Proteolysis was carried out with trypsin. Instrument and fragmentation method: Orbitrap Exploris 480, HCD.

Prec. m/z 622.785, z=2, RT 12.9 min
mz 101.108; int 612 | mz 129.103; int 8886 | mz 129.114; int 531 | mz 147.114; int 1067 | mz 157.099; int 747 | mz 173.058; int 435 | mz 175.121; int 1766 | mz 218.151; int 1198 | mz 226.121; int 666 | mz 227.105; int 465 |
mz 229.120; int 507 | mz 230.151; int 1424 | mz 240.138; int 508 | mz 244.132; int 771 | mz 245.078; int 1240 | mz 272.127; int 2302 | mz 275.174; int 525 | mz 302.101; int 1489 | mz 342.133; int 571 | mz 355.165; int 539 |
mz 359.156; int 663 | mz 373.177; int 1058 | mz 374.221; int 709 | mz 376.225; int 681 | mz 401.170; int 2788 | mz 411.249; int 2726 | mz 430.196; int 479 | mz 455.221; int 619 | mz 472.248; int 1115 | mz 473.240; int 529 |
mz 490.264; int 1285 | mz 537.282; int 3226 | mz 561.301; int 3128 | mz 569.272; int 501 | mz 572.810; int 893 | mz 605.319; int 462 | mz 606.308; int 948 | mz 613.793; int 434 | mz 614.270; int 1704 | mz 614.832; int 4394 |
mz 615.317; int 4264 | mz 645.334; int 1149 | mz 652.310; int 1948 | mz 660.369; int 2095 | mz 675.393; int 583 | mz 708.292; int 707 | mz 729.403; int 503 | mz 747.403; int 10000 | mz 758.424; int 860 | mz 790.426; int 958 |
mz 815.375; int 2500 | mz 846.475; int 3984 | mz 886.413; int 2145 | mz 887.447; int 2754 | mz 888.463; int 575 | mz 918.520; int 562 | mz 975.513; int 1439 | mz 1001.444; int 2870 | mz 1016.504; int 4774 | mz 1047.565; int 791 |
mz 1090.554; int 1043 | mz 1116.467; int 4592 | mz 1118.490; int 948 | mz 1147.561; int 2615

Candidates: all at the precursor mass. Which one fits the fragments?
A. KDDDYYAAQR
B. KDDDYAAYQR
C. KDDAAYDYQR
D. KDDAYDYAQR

KDDAYDYAQR (D). Number of matched b and y ions: 7 for A, 8 for B, 8 for C and 12 for D.

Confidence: 0.99
Peak annotations: 175.12 -> y1 +R, 374.22 -> y3 +AQ, 537.28 -> y4 +Y, 652.31 -> y5 +D, 815.38 -> y6 +Y, 886.41 -> y7 +A, 1001.44 -> y8 +D, 1116.47 -> y9 +D, 244.13 -> b2 +KD, 359.16 -> b3 +D, 430.20 -> b4 +A, 708.29 -> b6 +YD, 226.12 -> b2-H2O, 227.11 -> b2-NH3, 342.13 -> b3-NH3, 101.11 -> a1, 614.27 -> precursor-NH3++, 302.10 -> internal DDA, 129.11 -> imm(R)